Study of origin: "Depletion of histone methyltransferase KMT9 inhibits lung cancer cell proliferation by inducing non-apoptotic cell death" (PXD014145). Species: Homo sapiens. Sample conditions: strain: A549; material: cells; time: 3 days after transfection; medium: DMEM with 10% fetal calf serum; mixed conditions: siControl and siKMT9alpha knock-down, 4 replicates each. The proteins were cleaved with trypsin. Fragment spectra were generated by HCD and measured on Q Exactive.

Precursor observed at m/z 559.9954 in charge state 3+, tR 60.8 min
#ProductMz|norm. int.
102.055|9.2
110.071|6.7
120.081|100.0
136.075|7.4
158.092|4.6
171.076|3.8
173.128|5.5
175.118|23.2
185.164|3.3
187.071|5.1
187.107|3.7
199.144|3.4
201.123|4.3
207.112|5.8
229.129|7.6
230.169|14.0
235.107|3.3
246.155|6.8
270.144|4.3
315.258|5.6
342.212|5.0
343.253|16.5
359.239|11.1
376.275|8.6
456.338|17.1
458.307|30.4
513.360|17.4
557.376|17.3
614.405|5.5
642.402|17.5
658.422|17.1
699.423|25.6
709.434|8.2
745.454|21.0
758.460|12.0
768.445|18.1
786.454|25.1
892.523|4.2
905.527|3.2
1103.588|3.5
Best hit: [TMT6plex]-ILGEGSFSTVVLAR - 0.99
PTMs: a TMT 6/10/11-plex tag on the N-terminus | Formula: C73[13C]4H129N18[15N]O22 | Error: -1.2 ppm | Share of listed intensity explained: 90% | Bonds covered: 13 of 13 | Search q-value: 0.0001 | Neutral mass: 1676.964 Da
Matched peaks: 102.055 is imm(E), 120.081 is imm(F), 158.092 is y1-NH3, 173.128 is internal TV-CO, 175.118 is y1, 187.071 is internal GE, 199.144 is internal VV, 201.123 is internal TV, 207.112 is internal SF-CO, 229.129 is y2-NH3, 230.169 is whole tag, 235.107 is internal SF, 246.155 is y2, 315.258 is a1, 342.212 is y3-NH3, 343.253 is b1, 359.239 is y3, 456.338 is b2, 458.307 is y4, 513.360 is b3, 557.376 is y5, 614.405 is a4, 642.402 is b4, 658.422 is y6, 699.423 is b5, 745.454 is y7, 758.460 is a6, 768.445 is b6-H2O, 786.454 is b6, 892.523 is y8, 1103.588 is b9-H2O